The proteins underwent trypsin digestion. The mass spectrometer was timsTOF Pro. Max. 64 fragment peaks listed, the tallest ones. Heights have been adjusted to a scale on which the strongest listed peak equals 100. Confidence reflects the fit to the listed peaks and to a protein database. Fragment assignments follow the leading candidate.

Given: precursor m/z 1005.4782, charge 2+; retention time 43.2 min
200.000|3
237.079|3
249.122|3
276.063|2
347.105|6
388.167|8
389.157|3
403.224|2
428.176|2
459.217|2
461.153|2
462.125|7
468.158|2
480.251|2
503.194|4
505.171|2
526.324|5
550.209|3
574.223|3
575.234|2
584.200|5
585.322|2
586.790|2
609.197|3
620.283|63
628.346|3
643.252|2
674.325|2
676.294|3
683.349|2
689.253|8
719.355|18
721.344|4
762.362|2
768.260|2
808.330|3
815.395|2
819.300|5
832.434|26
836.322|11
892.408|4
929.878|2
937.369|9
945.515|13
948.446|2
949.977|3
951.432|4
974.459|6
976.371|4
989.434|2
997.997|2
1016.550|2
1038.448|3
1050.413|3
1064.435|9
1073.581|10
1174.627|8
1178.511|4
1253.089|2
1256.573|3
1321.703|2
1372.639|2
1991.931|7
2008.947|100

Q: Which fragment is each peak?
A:
* 403.224 = y3 +DLR
* 620.283 = y5 +GC[Carbamidomethyl]
* 719.355 = y6 +V
* 832.434 = y7 +L
* 945.515 = y8 +I
* 1016.550 = y9 +A
* 1073.581 = y10 +G
* 1174.627 = y11 +T
* 1321.703 = y12 +F
* 948.446 = y17++
* 388.167 = b3 +NLC[Carbamidomethyl]
* 503.194 = b4 +D
* 574.223 = b5 +A
* 689.253 = b6 +D
* 836.322 = b7 +F
* 937.369 = b8 +T
* 1178.511 = b11 +GAI
* 815.395 = y7-NH3
* 819.300 = b7-NH3
* 976.371 = b9-H2O
* 1372.639 = b13-H2O
* 808.330 = a7
* 249.122 = internal FT
* 276.063 = internal C[Carbamidomethyl]D
* 462.125 = internal C[Carbamidomethyl]DAD

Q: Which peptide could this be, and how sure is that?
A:
#1 NLC[Carbamidomethyl]DADFTGAILVGC[Carbamidomethyl]DLR (0.99)

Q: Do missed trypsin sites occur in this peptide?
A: No missed cleavages.